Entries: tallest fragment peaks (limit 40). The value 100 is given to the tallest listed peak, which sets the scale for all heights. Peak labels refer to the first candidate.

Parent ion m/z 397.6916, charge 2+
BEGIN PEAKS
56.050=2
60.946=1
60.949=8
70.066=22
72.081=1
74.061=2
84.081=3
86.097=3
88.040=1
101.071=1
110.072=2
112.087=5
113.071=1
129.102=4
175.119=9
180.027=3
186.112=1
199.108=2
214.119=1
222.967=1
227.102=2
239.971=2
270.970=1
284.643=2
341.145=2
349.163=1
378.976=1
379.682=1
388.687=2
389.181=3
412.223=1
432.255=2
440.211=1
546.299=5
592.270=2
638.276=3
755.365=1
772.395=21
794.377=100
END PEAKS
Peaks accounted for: -
Sequences that fit: none found
Measured neutral mass: 793.369 Da

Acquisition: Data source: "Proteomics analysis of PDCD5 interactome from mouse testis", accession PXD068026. The sample under study is from Mus musculus. The proteins had been digested by trypsin. Acquisition was done on Q Exactive Plus. Fragment m/z values are singly charged equivalents where a charge could be assigned, and as recorded otherwise.